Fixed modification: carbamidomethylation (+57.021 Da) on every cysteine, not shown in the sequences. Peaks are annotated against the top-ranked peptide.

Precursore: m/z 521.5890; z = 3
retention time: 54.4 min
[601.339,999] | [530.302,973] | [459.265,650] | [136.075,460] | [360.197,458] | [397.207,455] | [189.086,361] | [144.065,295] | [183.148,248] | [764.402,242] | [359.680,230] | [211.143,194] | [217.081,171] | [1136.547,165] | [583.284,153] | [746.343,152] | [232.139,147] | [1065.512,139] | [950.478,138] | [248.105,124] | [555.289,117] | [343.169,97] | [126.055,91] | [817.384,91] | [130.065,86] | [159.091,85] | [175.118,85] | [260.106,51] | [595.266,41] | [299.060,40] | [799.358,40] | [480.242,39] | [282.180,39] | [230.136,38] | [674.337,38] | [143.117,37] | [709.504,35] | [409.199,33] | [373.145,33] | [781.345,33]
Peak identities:
175.12,y(1) +R
232.14,y(2) +G
360.20,y(3) +Q
459.27,y(4) +V
230.14,y(4) 2+
530.30,y(5) +A
601.34,y(6) +A
764.40,y(7) +Y
950.48,y(8) +W
1065.51,y(9) +D
1136.55,y(10) +A
217.08,b(2) +DT
799.36,b(7)
343.17,y(3)-NH3
480.24,b(5)-H2O
595.27,b(6)-H2O
781.35,b(7)-H2O
189.09,a(2)
183.15,PL-CO internal
211.14,PL internal
282.18,PLA internal
397.21,PLAD internal
583.28,PLADW internal
746.34,PLADWY internal
136.08,immonium Y
159.09,immonium W
Best hit: DTPLADWYAAVQGR, probability 99%
Mods: none | Chemical formula: C70H103N19O22 | Calculated monoisotopic mass: 1561.7525 Da | Precursor mass error: -4.7 ppm | Share of listed intensity explained: 84% | Bond coverage: 11 of 13 | From protein: Lactosylceramide 4-alpha-galactosyltransferase (A4GALT, Q9NPC4) | Neutral mass: 1561.745 Da | Order not fixed by the main ion series: D1-T2, P3-L4

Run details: The biological source of the sample is Homo sapiens. Proteolysis: trypsin. Fragmentation mode: HCD.